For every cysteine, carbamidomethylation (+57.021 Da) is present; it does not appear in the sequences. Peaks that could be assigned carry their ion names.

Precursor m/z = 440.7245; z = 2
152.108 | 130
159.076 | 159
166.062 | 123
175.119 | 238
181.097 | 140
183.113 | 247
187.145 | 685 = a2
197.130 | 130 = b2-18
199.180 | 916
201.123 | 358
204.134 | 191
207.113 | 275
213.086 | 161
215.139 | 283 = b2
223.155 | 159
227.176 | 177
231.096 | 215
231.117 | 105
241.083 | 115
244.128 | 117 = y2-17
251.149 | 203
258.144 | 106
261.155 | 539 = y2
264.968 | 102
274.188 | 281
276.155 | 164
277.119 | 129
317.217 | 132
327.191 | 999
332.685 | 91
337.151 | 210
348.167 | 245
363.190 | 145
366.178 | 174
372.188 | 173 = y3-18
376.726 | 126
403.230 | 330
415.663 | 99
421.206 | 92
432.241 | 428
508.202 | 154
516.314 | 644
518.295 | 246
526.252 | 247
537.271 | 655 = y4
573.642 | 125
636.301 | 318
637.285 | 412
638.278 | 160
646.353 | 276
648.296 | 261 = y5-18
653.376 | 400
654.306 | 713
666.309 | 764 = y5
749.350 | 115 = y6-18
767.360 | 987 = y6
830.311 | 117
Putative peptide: LTEFENK, 0.95
Elemental formula: C39H61N9O14
Theoretical neutral mass: 879.4338 Da
Precursor mass error: +0.7 ppm
Intensity explained: 29%
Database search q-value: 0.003
From protein: Glycine--tRNA ligase beta subunit (glyS, O67898)
Taxon: Aquifex aeolicus
Precursor neutral mass: 879.434 Da
Residues the ladder does not order: F4-E5, N6-K7
Likely co-fragmented peptide: EVHIEVR, charge 2, m/z 441.25; its peaks: y1 = 175.12 | y2 = 274.19 | b3 = 366.18 | y3 = 403.23 | y4 = 516.31 | y5 = 653.38

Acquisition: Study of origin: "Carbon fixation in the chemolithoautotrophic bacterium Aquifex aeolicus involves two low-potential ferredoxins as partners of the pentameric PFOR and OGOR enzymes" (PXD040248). Species of origin: Aquifex aeolicus. Conditions of this sample: strain: VF5; material: cells; medium: SME mineral medium with H2/CO2 and thiosulfate; time: late exponential phase; extract: soluble fraction. Digestion protease: trypsin. The instrument in this experiment was Q Exactive; ions were fragmented by HCD.